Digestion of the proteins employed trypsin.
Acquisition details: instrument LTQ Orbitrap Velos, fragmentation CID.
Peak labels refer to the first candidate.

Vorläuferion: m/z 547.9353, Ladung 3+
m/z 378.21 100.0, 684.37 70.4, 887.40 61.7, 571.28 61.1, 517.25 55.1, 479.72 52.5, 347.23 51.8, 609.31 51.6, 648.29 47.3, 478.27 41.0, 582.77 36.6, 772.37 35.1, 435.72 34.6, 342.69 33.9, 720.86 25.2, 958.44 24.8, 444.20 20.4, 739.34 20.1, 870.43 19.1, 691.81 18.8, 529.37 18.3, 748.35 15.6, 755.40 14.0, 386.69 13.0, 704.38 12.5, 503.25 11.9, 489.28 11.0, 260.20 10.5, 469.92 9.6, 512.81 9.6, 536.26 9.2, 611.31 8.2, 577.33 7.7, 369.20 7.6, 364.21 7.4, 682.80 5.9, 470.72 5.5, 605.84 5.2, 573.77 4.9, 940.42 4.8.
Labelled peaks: y2 (260.20) | y3 (347.23) | y4 (478.27) | y5 (609.31) | y6 (772.37) | y6^2 (386.69) | y7 (887.40) | y7^2 (444.20) | y8 (958.44) | y8^2 (479.72) | y9^2 (536.26) | b5 (571.28) | b6 (684.37) | b6^2 (342.69) | b7 (755.40) | b7^2 (378.21) | b8 (870.43) | b8^2 (435.72) | b9^2 (517.25) | b10^2 (582.77) | b11^2 (648.29) | b12^2 (691.81) | b13^2 (748.35) | y8-18 (940.42) | y8-18^2 (470.72) | b7-18^2 (369.20) | b10-18^2 (573.77) | b12-18^2 (682.80) | b13-18^2 (739.34)
Best match: RDLN(deam)ALADYMMSLK - 90%
Calculated mass: 1640.7902 Da
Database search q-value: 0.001
Observed mass: 1640.784 Da